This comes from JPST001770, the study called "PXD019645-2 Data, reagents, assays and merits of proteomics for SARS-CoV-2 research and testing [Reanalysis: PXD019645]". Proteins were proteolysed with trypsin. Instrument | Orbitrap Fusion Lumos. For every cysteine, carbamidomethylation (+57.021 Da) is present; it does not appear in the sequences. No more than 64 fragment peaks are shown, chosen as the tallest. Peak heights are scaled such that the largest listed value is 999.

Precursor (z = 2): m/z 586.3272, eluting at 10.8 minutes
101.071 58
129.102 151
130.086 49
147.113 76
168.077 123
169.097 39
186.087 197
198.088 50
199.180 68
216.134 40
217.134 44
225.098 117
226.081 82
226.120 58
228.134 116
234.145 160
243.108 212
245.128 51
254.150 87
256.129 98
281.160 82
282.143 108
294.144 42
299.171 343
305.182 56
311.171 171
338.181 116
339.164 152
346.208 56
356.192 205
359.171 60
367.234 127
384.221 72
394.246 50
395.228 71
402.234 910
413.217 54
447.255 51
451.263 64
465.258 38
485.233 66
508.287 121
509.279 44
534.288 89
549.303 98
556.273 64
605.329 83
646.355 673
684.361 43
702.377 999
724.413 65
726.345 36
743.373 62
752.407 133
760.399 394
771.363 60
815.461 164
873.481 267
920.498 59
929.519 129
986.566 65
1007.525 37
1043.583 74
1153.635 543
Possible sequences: {"QGIINPFPASK": "near certain, 99%"}
Modified residues: none
Formula: C54H86N14O15
Monoisotopic mass: 1170.6397 Da
Precursor error: +0.1 ppm
Matched intensity: 55%
Bonds covered: 10 of 10
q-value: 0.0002
Observed mass: 1170.640 Da
Fragment matches:
- 101.071: a1
- 129.102: y1-H2O
- 130.086: y1-NH3
- 147.113: y1
- 168.077: b2-H2O
- 169.097: internal-PA
- 186.087: b2
- 216.134: y2-H2O
- 217.134: internal-PF-CO
- 228.134: internal-IN
- 234.145: y2
- 245.128: internal-PF
- 256.129: internal-PAS
- 281.160: b3-H2O
- 282.143: b3-NH3
- 299.171: b3
- 305.182: y3
- 359.171: internal-NPF
- 384.221: y4-H2O
- 394.246: b4-H2O
- 395.228: b4-NH3
- 402.234: y4
- 413.217: internal-PFPA
- 508.287: b5-H2O
- 549.303: y5
- 646.355: y6
- 743.373: y7-NH3
- 752.407: b7-H2O
- 760.399: y7
- 873.481: y8
- 920.498: b9-H2O
- 986.566: y9
- 1007.525: b10-H2O
- 1043.583: y10